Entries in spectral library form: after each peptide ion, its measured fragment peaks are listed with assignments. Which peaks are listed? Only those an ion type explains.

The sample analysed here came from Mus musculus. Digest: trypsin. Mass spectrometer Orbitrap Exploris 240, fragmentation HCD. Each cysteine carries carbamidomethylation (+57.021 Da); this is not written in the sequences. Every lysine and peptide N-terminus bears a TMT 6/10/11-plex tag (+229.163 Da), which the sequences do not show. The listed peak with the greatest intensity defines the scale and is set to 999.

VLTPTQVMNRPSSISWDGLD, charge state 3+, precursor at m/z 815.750
134.0429 (54) "y1"
143.1159 (380) "int(GL-CO)"
145.0588 (43) "int(DG-CO)"
159.0894 (687) "imm. W"
171.1102 (211) "int(GL)"
173.0531 (53) "int(DG)"
230.1664 (562) "cleaved tag"
246.1199 (154) "int(SW-CO)"
247.1249 (158) "y2"
274.1143 (141) "int(SW)"
286.1355 (100) "y3-H2O"
301.2388 (289) "a1"
302.1087 (76) "int(WD)"
309.1513 (48) "int(PTQ-H2O)"
327.1611 (68) "int(PTQ)"
329.2334 (587) "b1"
359.1295 (94) "int(WDG)"
389.1397 (51) "int(SWD)"
414.3215 (57) "a2"
442.3160 (544) "b2"
446.1601 (42) "int(SWDG)"
515.3672 (88) "a3"
525.3518 (127) "b3-H2O"
543.3619 (999) "b3"
608.2727 (37) "y11-NH3²⁺"
685.3836 (150) "b10²⁺"
723.4483 (132) "b5-H2O"
741.4583 (156) "b5"
777.4239 (37) "b12²⁺"
811.9339 (92) "b13-H2O²⁺"
820.9394 (281) "b13²⁺"
841.5222 (55) "a6"
869.5150 (285) "b6"
877.4816 (144) "b14²⁺"
911.9914 (174) "b15-H2O²⁺"
920.9961 (232) "b15²⁺"
968.5823 (129) "b7"
1063.0398 (47) "b17-NH3²⁺"
1071.5454 (249) "b17²⁺"
1099.6235 (54) "b8"
1100.0558 (142) "b18²⁺"
1213.6642 (42) "b9"
1352.7374 (56) "b10-NH3"
Estimated confidence: confident, 99%

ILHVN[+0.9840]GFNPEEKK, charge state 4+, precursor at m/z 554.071
110.0697 (999) "imm. H"
120.0791 (232) "imm. F"
177.0995 (29) "int(GF-CO)"
205.0937 (23) "int(GF)"
230.1663 (328) "cleaved tag"
262.1147 (24) "int(FN)"
297.1978 (336) "b3²⁺"
315.2543 (70) "a1"
343.2488 (305) "b1"
346.7310 (31) "b4²⁺"
363.5571 (28) "y5³⁺"
367.2648 (70) "y2²⁺"
376.2700 (167) "y1"
404.2440 (174) "b5²⁺"
428.3369 (64) "a2"
431.7852 (98) "y3²⁺"
432.7541 (76) "b6²⁺"
456.3313 (946) "b2"
487.3003 (46) "y4-H2O²⁺"
496.3055 (76) "y4²⁺"
535.8256 (26) "y5-H2O²⁺"
544.8311 (603) "y5²⁺"
563.3088 (36) "b8²⁺"
565.3939 (139) "a3"
593.3416 (38) "y6-NH3²⁺"
593.3878 (506) "b3"
601.8517 (150) "y6²⁺"
675.3861 (46) "y7²⁺"
692.4535 (57) "b4"
695.3871 (23) "y8-NH3²⁺"
703.8940 (299) "y8²⁺"
733.5217 (40) "y2"
752.8951 (47) "y9-NH3²⁺"
761.4064 (185) "y9²⁺"
807.4802 (26) "b5"
810.9389 (29) "y10²⁺"
862.5636 (33) "y3"
1088.6531 (94) "y5"
Estimated confidence: confident, 99%

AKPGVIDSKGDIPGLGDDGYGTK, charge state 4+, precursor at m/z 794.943
136.0737 (244) "imm. Y"
155.0792 (79) "int(PG)"
230.1664 (345) "cleaved tag"
268.1614 (31) "int(IPG)"
273.2085 (25) "a1"
301.2020 (40) "b1"
325.1819 (26) "int(PGLG)"
329.7308 (94) "b2²⁺"
376.2698 (202) "y1"
406.7665 (48) "b4²⁺"
440.2067 (62) "int(PGLGD)"
456.3006 (92) "b5²⁺"
477.3159 (163) "y2"
512.8416 (35) "b6²⁺"
516.3261 (39) "y3-H2O"
528.6668 (26) "b9³⁺"
534.3364 (635) "y3"
555.2313 (59) "int(PGLGDD)"
570.3541 (197) "b7²⁺"
586.0147 (999) "b11³⁺"
617.3357 (81) "int(DSKG)"
623.7087 (188) "b12³⁺"
630.4598 (46) "a2"
645.8193 (25) "y11-H2O²⁺"
654.8246 (86) "y11²⁺"
656.0605 (45) "b13³⁺"
658.4539 (172) "b2"
675.0653 (166) "b14³⁺"
697.3963 (129) "y4"
712.7583 (35) "b15³⁺"
731.7677 (24) "b16³⁺"
754.4166 (383) "y5"
790.6897 (28) "precursor-NH3⁴⁺"
790.9424 (43) "precursor-NH3⁴⁺ iso1"
792.4991 (31) "b9²⁺"
808.4494 (69) "b18³⁺"
827.4539 (53) "b19³⁺"
869.4417 (151) "y6"
878.5172 (744) "b11²⁺"
911.5970 (28) "b5"
935.0580 (196) "b12²⁺"
984.4667 (84) "y7"
1012.0936 (112) "b14²⁺"
1019.5287 (30) "y16²⁺"
1023.4765 (23) "y8-H2O"
1024.6722 (25) "b6"
1041.4872 (222) "y8"
1139.6998 (86) "b7"
1154.5698 (26) "y9"
1212.1697 (42) "b18²⁺"
1240.6810 (43) "b19²⁺"
1260.1543 (27) "y21²⁺"
1290.6321 (39) "y11-H2O"
1308.6376 (191) "y11"
1421.7251 (51) "y12"
Estimated confidence: confident, 99%

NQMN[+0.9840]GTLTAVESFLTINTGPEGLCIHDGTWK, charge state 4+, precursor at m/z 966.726
110.0698 (92) "imm. H"
120.0790 (641) "imm. F"
143.1158 (101) "int(AV-CO)"
155.0793 (65) "int(GP)"
171.1102 (94) "int(AV)"
173.0894 (62) "int(TA)"
187.1411 (225) "int(TL-CO)"
197.1253 (190) "int(TL-H2O)"
207.1096 (122) "int(SF-CO)"
215.1357 (221) "int(TL)"
216.0945 (111) "int(NT)"
227.0993 (97) "int(PE)"
229.1145 (132) "int(VE)"
230.1662 (202) "cleaved tag"
235.1042 (117) "int(SF)"
253.0894 (63) "int(HD)"
261.1556 (56) "int(FL)"
284.1196 (210) "int(GPE)"
300.1508 (67) "int(AVE)"
329.1773 (54) "int(TIN)"
331.1381 (80) "int(GLC)"
344.1910 (108) "int(FLT-H2O)"
344.2081 (72) "b1"
362.2021 (61) "int(FLT)"
376.2696 (312) "y1"
397.2021 (71) "int(PEGL)"
472.2642 (223) "b2"
486.7487 (105) "y6²⁺"
557.2289 (54) "int(PEGLC)"
562.3459 (331) "y2"
603.3030 (575) "b3"
623.3044 (132) "y8²⁺"
645.3864 (124) "y3-H2O"
663.3925 (124) "y3"
708.3574 (210) "y10²⁺"
718.3269 (581) "b4"
720.4119 (943) "y4"
775.3474 (421) "b5"
821.4022 (275) "y12²⁺"
821.9039 (329) "y12²⁺ iso1"
835.4368 (731) "y5"
848.3991 (67) "a6"
849.9127 (383) "y13²⁺"
858.3826 (223) "b6-H2O"
876.3934 (761) "b6"
891.9308 (76) "y14-NH3²⁺"
900.4352 (209) "y14²⁺"
948.4497 (60) "y15-H2O²⁺"
948.9470 (167) "y15-NH3²⁺"
957.4550 (154) "y15²⁺"
957.9570 (219) "y15²⁺ iso1"
961.4816 (82) "a7"
971.4678 (69) "b7-H2O"
972.4936 (999) "y6"
989.4756 (491) "b7"
1013.9973 (55) "y16²⁺"
1014.5028 (80) "y16²⁺ iso1"
1056.0112 (76) "y17-NH3²⁺"
1064.5216 (68) "y17²⁺"
1065.0215 (127) "y17²⁺ iso1"
1072.5109 (316) "b8-H2O"
1085.5746 (274) "y7"
1090.5206 (387) "b8"
1133.5623 (67) "a9"
1143.5468 (130) "b9-H2O"
1161.5566 (881) "b9"
1245.6030 (364) "y8"
1260.6230 (328) "b10"
1358.6882 (67) "y9"
1389.6630 (170) "b11"
1415.7083 (152) "y10"
1458.6888 (152) "b12-H2O"
1459.6886 (154) "b12-H2O iso1"
1476.6943 (101) "b12"
1624.7712 (60) "y12-NH3"
1641.7941 (82) "y12"
1698.8137 (80) "y13"
Estimated confidence: confident, 99%